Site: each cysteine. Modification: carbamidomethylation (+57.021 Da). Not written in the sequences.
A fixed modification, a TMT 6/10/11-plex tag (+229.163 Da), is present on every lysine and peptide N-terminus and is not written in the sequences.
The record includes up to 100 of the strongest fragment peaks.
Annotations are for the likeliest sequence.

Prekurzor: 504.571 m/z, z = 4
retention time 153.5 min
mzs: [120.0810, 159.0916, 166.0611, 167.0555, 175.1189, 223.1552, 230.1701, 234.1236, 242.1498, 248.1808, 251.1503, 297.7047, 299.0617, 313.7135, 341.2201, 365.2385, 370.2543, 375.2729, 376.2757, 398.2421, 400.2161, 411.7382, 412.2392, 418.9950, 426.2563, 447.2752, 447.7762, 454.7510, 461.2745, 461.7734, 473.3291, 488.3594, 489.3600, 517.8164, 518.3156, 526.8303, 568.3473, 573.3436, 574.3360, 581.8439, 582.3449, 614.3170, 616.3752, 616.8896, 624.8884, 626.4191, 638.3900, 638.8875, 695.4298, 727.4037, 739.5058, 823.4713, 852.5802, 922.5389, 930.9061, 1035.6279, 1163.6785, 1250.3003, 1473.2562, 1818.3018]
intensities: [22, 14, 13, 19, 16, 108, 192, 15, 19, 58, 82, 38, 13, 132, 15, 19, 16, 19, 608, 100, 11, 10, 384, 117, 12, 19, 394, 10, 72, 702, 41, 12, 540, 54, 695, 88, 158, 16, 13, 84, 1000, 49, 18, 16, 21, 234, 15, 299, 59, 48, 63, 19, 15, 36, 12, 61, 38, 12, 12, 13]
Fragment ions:
376.28: y1 +K
489.36: y2 +L
626.42: y3 +H
313.71: y3 2+
739.51: y4 +I
370.25: y4 2+
852.58: y5 +I
1035.63: b5
518.32: b5 2+
1163.68: b6 +Q
582.34: b6 2+
638.89: b7 2+ +I
695.43: b8 2+ +I
573.34: b6-H2O 2+
223.16: internal IH-CO
242.15: internal QI
251.15: internal IH
341.22: internal VQI
230.17: tag ion
Sequences that fit: {"KDYAVQIIHLK": "70%"}
Precursor neutral mass: 2014.255 Da

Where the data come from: This sample is of Homo sapiens origin. Experimental condition: material: lung tissue; clinical group: never-smoker lung adenocarcinoma without EGFR or ALK alteration; extract: tryptic peptides, high-pH reversed-phase fraction, global proteome; fraction: 15. The proteins had been digested by trypsin. MS2 spectra: HCD, acquired on Q Exactive.